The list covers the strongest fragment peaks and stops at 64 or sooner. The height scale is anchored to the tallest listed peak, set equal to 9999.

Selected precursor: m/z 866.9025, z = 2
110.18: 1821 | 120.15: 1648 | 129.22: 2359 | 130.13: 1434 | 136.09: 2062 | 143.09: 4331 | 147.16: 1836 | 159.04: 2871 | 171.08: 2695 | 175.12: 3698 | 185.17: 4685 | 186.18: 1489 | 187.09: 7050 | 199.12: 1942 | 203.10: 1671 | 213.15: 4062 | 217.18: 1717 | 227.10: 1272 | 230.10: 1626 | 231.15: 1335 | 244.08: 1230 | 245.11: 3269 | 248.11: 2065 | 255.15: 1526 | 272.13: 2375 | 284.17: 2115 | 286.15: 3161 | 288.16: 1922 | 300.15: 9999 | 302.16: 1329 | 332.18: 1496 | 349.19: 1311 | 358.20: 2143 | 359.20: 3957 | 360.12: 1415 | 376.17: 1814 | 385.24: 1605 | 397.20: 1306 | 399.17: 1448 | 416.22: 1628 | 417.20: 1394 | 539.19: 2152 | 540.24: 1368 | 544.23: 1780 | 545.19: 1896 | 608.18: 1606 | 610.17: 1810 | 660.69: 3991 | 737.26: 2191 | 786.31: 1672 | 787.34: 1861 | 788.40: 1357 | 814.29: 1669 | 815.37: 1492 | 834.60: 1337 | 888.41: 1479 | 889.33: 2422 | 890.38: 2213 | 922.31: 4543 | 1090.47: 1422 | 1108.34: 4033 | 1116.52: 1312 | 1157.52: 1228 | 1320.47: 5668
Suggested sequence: GELLPDWGQEC[+57.0215]VSSR
Match probability: 0.99
PTMs: carbamidomethylation on C11
Chemical formula: C73H113N21O26S
Error: +1.0 ppm
Explained intensity: 37%
Bonds covered: 9 of 14
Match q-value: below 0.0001
Stretches of unproven order: G1-E2, P5-D6, G8-Q9, C11-V12
Marked peaks:
175.12,y1
187.09,b2
244.08,y2-H2O
245.11,y2-NH3
272.13,a3
300.15,b3
332.18,y3-NH3
349.19,y3
385.24,a4
608.18,y5
660.69,y11 2+
737.26,y6
922.31,y8
1090.47,y9-H2O
1108.34,y9
1320.47,y11

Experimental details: The sample comes from Salmonella phage SPN3US. The sample: material: cells; medium: M9CA medium with glucose. Proteins were proteolysed with trypsin. Source instrument: Orbitrap Fusion Lumos. MS2 resolution: low (0.5 m/z tolerance).